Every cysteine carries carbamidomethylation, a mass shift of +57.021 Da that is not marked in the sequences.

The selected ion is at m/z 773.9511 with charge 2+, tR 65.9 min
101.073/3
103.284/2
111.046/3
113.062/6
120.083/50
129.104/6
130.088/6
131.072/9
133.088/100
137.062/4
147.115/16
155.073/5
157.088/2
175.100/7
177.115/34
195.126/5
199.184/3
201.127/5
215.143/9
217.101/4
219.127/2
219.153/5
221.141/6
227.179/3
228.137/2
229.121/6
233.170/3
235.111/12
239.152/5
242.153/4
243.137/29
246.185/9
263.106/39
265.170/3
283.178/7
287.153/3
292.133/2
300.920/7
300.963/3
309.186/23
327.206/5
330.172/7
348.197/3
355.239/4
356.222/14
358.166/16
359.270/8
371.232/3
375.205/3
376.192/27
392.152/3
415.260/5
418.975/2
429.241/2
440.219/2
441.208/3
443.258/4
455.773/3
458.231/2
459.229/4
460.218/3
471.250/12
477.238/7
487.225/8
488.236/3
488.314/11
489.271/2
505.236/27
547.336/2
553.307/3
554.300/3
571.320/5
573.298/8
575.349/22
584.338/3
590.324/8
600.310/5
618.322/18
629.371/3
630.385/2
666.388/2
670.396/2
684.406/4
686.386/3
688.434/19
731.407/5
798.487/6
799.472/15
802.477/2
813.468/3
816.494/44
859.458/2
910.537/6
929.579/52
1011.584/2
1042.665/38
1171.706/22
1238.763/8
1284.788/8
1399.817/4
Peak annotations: 147.115 y1; 246.185 y2; 359.270 y3; 488.314 y4; 575.349 y5; 688.434 y6; 816.494 y7; 929.579 y8; 1042.665 y9; 1171.706 y10; 1284.788 y11; 1399.817 y12; 263.106 b2; 376.192 b3; 505.236 b4; 618.322 b5; 731.407 b6; 129.104 y1-H2O; 130.088 y1-NH3; 798.487 y7-H2O; 799.472 y7-NH3; 487.225 b4-H2O; 600.310 b5-H2O; 235.111 a2; 348.197 a3; 477.238 a4; 590.324 a5; 199.184 int(LI-CO); 201.127 int(LS); 215.143 int(LE-CO); 227.179 int(LI); 229.121 int(DL); 242.153 int(IQ); 243.137 int(LE); 330.172 int(LSE); 355.239 int(LIQ); 356.222 int(LEL); 358.166 int(DLE); 429.241 int(SEIV); 443.258 int(LSEI); 458.231 int(QLSE); 471.250 int(DLEL); 101.073 immonium Q; 120.083 immonium F
Candidates, best first:
1. FDLELIQLSEIVK (confident)
Modified residues: none
Chemical formula: C72H119N15O22
Precursor mass error: +14.4 ppm
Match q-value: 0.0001
From protein: Aspartate--tRNA ligase (aspS, A0A7Z8CXB2)
Taxon: Carnobacterium divergens

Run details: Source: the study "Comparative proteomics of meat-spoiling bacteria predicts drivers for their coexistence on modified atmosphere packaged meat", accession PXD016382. Conditions of this sample: material: bacterial cells; medium: meat simulation medium; time: exponential growth phase. The proteins were cleaved with trypsin. Fragmentation was carried out by HCD, with Q Exactive HF-X as the instrument.